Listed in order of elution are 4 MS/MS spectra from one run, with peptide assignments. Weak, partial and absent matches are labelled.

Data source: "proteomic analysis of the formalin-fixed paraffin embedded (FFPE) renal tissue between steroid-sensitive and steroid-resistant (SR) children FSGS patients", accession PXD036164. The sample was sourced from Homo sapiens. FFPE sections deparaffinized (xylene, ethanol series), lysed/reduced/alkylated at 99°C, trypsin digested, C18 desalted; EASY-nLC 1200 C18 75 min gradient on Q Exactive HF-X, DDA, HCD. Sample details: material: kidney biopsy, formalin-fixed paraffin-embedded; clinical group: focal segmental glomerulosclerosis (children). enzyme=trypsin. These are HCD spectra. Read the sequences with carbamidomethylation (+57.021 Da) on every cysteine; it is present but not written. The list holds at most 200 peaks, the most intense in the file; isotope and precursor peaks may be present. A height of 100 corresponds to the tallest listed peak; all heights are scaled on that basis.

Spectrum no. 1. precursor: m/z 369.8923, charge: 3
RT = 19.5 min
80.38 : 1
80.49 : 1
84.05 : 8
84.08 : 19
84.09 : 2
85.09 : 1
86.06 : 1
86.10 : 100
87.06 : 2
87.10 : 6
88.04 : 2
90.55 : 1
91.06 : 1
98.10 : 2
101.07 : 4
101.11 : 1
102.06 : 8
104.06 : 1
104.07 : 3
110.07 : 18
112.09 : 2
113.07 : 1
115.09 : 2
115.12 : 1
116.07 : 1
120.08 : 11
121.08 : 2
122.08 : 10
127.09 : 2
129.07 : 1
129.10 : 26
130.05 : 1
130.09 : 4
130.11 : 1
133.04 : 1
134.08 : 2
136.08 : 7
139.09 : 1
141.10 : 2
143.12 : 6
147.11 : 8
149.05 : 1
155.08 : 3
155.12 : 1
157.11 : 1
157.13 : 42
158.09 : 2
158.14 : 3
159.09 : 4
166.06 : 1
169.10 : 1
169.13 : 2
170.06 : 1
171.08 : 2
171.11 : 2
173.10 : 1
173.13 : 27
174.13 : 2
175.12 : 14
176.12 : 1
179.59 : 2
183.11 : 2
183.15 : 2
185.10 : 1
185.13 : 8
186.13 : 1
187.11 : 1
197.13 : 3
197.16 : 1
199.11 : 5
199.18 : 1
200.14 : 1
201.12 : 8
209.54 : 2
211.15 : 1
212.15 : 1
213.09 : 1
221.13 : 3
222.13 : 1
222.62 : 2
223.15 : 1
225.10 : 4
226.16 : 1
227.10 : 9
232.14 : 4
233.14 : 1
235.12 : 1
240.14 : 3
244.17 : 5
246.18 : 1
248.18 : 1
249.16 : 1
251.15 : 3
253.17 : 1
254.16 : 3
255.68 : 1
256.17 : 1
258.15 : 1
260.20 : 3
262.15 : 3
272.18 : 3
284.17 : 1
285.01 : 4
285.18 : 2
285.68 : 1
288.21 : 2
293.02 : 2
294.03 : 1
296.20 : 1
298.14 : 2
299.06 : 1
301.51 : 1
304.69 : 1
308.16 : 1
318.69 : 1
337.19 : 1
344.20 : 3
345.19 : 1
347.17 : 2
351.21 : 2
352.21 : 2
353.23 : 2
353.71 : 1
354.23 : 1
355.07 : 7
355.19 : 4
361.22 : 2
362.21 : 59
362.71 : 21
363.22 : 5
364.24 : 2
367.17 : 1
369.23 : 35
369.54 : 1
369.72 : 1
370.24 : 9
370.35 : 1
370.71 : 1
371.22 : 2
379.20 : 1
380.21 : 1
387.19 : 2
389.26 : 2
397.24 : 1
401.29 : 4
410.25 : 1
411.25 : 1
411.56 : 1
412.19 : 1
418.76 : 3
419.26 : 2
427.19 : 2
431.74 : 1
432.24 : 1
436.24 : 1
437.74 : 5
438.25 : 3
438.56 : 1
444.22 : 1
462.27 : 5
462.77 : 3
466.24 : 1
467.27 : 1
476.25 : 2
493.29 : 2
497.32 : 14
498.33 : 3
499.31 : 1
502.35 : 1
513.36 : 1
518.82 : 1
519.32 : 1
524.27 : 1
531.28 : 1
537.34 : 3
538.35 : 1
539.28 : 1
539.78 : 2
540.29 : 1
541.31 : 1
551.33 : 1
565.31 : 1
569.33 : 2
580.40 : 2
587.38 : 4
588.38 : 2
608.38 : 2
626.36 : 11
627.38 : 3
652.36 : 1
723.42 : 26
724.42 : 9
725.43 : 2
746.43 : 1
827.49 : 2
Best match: ALSLPEKPPR
How sure: 99%
PTMs: none; Monoisotopic mass: 1106.6448 Da; Share of listed intensity explained: 55%; Backbone bonds with an ion: 8 of 9; Source protein: Kelch repeat and BTB domain-containing protein 11 (KBTBD11, O94819); Protein's organism: Homo sapiens; Neutral mass: 1106.655 Da
Interpreted peaks:
- 84.05: Imm-E-H2O
- 84.08: Imm-K-NH3
- 85.09: Imm-K-NH3 iso1
- 86.10: Imm-L/I
- 87.10: Imm-L/I iso1
- 101.11: Imm-K
- 102.06: Imm-E
- 112.09: Imm-R-NH3
- 157.11: y1-H2O
- 157.13: a2
- 158.09: y1-NH3
- 158.14: a2 iso1
- 173.13: internal LS-CO
- 174.13: internal LS-CO iso1
- 175.12: y1
- 176.12: y1 iso1
- 183.11: internal LS-H2O
- 183.15: internal LP-CO
- 185.13: b2
- 201.12: internal LS
- 211.15: internal LP
- 227.10: internal PE
- 240.14: internal EK-H2O
- 244.17: a3
- 249.16: y4++
- 258.15: internal EK
- 272.18: y2
- 304.69: y5-H2O++
- 351.21: y3-H2O
- 352.21: y3-NH3
- 353.71: y6-NH3++
- 361.22: b7-H2O++
- 362.21: y6++
- 362.71: y6++ iso1
- 363.22: y6++ iso2
- 418.76: y7++
- 462.27: y8++
- 462.77: y8++ iso1
- 467.27: b9++
- 497.32: y4
- 498.33: y4 iso1
- 518.82: y9++
- 519.32: y9++ iso1
- 626.36: y5
- 723.42: y6
- 724.42: y6 iso1

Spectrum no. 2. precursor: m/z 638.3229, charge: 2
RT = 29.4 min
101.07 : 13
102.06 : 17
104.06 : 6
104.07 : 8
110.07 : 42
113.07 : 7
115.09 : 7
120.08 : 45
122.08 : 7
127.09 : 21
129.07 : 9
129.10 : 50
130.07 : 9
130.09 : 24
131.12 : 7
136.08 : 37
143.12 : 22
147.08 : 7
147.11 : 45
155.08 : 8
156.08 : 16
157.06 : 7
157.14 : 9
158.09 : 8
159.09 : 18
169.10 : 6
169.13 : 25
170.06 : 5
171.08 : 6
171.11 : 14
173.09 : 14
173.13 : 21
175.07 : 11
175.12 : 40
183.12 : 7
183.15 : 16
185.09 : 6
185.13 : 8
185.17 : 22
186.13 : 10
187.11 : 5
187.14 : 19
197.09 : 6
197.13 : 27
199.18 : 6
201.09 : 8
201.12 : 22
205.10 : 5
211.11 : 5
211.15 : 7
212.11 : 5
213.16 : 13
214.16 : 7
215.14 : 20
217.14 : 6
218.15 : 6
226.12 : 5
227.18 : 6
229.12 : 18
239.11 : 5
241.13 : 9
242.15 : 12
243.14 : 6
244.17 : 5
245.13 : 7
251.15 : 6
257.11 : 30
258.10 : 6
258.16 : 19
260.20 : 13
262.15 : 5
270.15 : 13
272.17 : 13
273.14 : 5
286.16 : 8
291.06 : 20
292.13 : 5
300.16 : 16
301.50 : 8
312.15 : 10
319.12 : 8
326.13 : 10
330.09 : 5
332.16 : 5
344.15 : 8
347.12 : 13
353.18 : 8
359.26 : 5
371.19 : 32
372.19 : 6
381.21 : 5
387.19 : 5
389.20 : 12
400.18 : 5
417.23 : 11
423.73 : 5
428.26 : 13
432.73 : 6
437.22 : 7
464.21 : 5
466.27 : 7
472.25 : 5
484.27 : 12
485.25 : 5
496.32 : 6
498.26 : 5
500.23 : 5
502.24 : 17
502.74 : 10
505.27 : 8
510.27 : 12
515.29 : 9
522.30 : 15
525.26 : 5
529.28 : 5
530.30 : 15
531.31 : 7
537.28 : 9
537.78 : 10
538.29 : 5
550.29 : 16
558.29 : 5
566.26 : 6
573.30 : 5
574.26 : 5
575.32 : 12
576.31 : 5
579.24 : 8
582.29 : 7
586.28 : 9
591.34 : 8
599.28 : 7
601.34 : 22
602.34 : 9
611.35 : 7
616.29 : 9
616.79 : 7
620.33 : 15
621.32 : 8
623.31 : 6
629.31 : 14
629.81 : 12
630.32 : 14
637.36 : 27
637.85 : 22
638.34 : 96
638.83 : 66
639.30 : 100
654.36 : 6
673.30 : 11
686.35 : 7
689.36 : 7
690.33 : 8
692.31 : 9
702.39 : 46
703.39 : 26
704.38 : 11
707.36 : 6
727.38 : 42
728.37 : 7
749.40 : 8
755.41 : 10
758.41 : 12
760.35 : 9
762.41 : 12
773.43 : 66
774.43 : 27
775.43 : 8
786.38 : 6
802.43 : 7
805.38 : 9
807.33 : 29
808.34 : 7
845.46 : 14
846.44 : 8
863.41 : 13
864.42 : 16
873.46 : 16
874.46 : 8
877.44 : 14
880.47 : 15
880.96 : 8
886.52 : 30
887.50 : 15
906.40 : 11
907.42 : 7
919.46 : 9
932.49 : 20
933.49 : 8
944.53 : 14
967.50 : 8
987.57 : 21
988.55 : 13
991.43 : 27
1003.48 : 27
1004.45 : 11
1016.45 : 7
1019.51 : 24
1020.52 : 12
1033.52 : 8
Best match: (+27.99)-EVSSSFDHVIK
How sure: 75%
Could also be: something unlisted (confidence 25%)
Neutral mass: 1274.631 Da
Interpreted peaks:
- 102.06: Imm-E
- 110.07: Imm-H
- 120.08: Imm-F
- 129.10: y1-H2O
- 130.09: y1-NH3
- 147.11: y1
- 229.12: a2
- 239.11: b2-H2O
- 257.11: b2
- 260.20: y2
- 326.13: b3-H2O
- 344.15: b3
- 359.26: y3
- 371.19: y6-NH3++
- 496.32: y4
- 510.27: y9++
- 611.35: y5
- 629.31: precursor-H2O++
- 629.81: precursor-H2O++ iso1
- 630.32: precursor-H2O++ iso2
- 758.41: y6
- 845.46: y7
- 932.49: y8
- 933.49: y8 iso1
- 1016.45: b9
- 1019.51: y9
- 1020.52: y9 iso1

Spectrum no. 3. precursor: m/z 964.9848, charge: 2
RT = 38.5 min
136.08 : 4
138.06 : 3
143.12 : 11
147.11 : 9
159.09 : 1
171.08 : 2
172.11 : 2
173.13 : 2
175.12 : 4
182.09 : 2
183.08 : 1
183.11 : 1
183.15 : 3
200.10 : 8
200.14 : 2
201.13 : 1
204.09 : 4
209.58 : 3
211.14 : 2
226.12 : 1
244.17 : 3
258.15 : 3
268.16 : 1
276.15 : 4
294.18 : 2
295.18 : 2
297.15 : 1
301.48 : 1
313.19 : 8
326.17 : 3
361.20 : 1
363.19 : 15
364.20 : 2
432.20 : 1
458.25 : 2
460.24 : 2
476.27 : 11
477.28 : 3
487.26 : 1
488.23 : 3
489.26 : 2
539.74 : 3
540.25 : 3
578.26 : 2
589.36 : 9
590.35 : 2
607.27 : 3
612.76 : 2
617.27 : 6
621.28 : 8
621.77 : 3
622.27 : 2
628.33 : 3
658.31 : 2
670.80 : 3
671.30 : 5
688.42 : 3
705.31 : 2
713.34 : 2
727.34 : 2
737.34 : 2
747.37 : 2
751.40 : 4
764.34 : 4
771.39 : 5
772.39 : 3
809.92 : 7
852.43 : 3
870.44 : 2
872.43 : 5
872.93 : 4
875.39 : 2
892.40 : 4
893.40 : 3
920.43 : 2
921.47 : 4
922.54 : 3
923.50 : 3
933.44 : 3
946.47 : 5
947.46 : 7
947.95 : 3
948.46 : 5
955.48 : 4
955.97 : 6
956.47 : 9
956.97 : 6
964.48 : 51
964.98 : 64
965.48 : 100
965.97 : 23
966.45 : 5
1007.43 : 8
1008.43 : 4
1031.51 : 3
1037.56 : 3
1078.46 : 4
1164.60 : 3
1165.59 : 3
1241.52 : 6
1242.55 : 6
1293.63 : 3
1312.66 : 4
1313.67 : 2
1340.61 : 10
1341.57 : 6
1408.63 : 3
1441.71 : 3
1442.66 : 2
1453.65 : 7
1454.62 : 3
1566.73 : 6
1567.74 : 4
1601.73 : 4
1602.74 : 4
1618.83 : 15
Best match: GQK(+14.02)CEFQDAYVLLSEK
How sure: 80%
Could also be: something unlisted (confidence 20%)
Neutral mass: 1927.955 Da
Interpreted peaks:
- 136.08: Imm-Y
- 147.11: y1
- 173.13: internal LS-CO
- 183.11: internal LS-H2O
- 201.13: internal LS
- 258.15: y2-H2O
- 276.15: y2
- 363.19: y3
- 364.20: y3 iso1
- 458.25: y4-H2O
- 476.27: y4
- 477.28: y4 iso1
- 488.23: b4
- 539.74: b9++
- 540.25: b9++ iso1
- 589.36: y5
- 612.76: b10-NH3++
- 617.27: b5
- 621.28: b10++
- 670.80: b11++
- 671.30: b11++ iso1
- 688.42: y6
- 727.34: b12++
- 764.34: b6
- 872.43: y14++
- 875.39: b7-NH3
- 892.40: b7
- 922.54: y8
- 955.97: precursor-H2O++
- 956.47: precursor-NH3++
- 956.97: precursor-NH3++ iso1
- 964.98: precursor++
- 965.48: precursor++ iso1
- 965.97: precursor++ iso2
- 1007.43: b8
- 1008.43: b8 iso1
- 1037.56: y9
- 1078.46: b9
- 1165.59: y10
- 1241.52: b10
- 1312.66: y11
- 1313.67: y11 iso1
- 1340.61: b11
- 1441.71: y12
- 1453.65: b12
- 1566.73: b13
- 1567.74: b13 iso1
- 1601.73: y13
- 1602.74: y13 iso1

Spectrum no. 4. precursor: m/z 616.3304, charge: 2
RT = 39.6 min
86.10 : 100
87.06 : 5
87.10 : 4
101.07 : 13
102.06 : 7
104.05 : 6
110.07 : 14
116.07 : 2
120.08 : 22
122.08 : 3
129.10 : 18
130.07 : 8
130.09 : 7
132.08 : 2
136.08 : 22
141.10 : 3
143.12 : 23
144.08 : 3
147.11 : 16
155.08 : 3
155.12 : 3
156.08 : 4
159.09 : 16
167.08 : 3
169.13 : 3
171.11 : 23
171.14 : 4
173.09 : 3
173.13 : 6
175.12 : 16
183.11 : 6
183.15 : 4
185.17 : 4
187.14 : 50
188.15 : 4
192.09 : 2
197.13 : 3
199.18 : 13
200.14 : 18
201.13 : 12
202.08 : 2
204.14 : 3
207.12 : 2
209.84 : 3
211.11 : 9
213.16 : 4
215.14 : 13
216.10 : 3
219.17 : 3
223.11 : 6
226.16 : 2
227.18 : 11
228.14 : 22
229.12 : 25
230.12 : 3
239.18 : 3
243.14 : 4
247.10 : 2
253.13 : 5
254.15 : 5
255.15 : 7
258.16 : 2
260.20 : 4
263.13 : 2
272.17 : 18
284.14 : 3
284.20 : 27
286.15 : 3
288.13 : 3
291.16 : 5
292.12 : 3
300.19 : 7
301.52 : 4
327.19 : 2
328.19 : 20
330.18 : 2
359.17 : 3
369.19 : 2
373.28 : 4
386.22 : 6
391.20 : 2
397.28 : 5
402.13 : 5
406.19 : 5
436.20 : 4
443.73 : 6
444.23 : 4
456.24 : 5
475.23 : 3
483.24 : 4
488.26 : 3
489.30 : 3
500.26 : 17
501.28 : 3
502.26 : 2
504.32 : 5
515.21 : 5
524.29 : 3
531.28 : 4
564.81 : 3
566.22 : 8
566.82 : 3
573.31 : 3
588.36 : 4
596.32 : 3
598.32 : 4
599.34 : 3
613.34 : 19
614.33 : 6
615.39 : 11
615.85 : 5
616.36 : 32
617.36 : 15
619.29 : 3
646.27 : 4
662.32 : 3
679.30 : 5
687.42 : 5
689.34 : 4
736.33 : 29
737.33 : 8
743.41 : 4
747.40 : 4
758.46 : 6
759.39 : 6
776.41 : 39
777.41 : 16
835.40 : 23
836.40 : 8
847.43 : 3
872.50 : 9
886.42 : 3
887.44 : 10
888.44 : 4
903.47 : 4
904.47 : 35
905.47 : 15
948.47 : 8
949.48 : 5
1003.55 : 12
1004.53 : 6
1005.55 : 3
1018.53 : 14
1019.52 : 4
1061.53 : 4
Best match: (+27.99)-TVVQYLNNPR
How sure: 90%
PTMs: formylation on the N-terminus; Monoisotopic mass: 1230.6357 Da; Share of listed intensity explained: 37%; Backbone bonds with an ion: 8 of 9; Source protein: Low-density lipoprotein receptor-related protein 2 (LRP2, P98164); Protein's organism: Homo sapiens; Neutral mass: 1230.646 Da
Interpreted peaks:
- 86.10: Imm-L/I
- 87.06: Imm-N
- 87.10: Imm-L/I iso1
- 101.07: Imm-Q
- 102.06: a1
- 136.08: Imm-Y
- 175.12: y1
- 201.13: a2
- 211.11: b2-H2O
- 229.12: b2
- 230.12: b2 iso1
- 255.15: y2-NH3
- 272.17: y2
- 300.19: a3
- 328.19: b3
- 369.19: y3-NH3
- 386.22: y3
- 391.20: internal VQY
- 456.24: b4
- 483.24: y4-NH3
- 500.26: y4
- 502.26: y8++
- 596.32: y5-NH3
- 613.34: y5
- 759.39: y6-NH3
- 776.41: y6
- 777.41: y6 iso1
- 887.44: y7-NH3
- 888.44: y7-NH3 iso1
- 904.47: y7
- 905.47: y7 iso1
- 1003.55: y8